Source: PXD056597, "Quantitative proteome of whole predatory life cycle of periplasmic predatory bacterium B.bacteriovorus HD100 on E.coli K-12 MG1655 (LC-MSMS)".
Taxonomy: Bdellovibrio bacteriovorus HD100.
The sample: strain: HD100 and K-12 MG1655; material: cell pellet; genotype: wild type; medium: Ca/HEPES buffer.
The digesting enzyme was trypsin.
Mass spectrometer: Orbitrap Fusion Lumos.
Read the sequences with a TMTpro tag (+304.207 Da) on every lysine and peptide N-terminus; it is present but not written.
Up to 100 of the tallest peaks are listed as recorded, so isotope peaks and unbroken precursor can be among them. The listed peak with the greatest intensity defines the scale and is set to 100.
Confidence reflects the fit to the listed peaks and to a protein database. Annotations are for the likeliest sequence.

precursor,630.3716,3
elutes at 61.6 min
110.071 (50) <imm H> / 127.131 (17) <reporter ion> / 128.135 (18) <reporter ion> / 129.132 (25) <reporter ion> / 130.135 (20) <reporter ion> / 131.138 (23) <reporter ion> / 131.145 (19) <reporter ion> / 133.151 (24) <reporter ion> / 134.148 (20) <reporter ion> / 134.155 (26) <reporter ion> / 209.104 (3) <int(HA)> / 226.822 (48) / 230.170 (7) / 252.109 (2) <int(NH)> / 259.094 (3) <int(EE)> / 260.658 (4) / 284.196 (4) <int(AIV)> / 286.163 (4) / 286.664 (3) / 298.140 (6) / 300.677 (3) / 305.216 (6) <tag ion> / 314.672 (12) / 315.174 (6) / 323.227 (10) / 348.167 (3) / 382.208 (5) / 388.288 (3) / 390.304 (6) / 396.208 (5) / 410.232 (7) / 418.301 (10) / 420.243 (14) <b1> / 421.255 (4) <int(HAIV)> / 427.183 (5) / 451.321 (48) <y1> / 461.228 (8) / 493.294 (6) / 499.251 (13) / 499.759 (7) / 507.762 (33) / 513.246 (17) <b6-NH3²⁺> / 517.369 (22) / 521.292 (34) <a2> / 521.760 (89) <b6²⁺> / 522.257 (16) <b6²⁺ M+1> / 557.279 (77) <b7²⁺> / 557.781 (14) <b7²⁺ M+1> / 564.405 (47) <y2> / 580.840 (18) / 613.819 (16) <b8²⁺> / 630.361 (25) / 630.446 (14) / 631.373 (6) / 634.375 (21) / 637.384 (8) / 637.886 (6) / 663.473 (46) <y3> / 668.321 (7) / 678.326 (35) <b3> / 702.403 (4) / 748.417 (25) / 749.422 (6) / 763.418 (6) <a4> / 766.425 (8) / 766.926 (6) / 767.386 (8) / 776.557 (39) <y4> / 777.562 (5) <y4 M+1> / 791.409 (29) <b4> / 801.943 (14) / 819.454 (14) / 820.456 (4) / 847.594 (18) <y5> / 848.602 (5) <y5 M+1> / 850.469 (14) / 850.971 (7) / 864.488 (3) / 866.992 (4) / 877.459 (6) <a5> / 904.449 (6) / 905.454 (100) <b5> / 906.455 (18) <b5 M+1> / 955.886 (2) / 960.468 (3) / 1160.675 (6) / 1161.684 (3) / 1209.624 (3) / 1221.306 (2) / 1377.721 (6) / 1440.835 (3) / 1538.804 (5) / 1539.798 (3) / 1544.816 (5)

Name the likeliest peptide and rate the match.
1. DEEINHAIVLK (prob. 99%)

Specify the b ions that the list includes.
b1, b3, b4, b5, b6, b7 and b8.